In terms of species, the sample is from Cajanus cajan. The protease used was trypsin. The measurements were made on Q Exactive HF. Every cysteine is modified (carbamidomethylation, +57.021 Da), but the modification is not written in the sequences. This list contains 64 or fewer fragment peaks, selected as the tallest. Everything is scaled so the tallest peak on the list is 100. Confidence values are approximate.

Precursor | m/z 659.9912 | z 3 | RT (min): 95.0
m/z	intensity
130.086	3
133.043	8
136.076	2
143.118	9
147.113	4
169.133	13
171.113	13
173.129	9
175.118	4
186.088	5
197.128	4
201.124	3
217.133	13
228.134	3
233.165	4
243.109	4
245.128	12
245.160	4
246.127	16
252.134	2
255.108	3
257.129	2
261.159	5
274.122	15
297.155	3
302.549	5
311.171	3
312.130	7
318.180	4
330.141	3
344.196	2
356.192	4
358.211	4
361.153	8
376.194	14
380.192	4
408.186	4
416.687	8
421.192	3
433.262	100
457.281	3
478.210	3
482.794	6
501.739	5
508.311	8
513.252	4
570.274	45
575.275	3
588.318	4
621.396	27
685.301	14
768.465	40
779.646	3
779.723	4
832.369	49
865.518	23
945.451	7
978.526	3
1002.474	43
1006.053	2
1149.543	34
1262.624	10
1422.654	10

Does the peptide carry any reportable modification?
None to report.

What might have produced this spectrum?
IGGQSICLFGIFDGHGGSR
How sure: very high, 99%

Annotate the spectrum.
133.043  Imm-C(cam)
143.118  a2
171.113  b2
173.129  internal-SI-CO
175.118  y1
186.088  internal-GQ
201.124  internal-SI
228.134  b3
233.165  internal-LF-CO
243.109  internal-GGQ
246.127  internal-IC-CO
257.129  y5^2+
261.159  internal-LF
274.122  internal-IC
318.180  internal-LFG
330.141  internal-GGQS
356.192  b4
361.153  internal-SIC
376.194  y4
416.687  y8^2+
421.192  internal-CLF
478.210  internal-CLFG
501.739  y10^2+
513.252  y5
570.274  y6
575.275  y11^2+
685.301  y7
832.369  y8
945.451  y9
1002.474  y10
1149.543  y11
1262.624  y12
1422.654  y13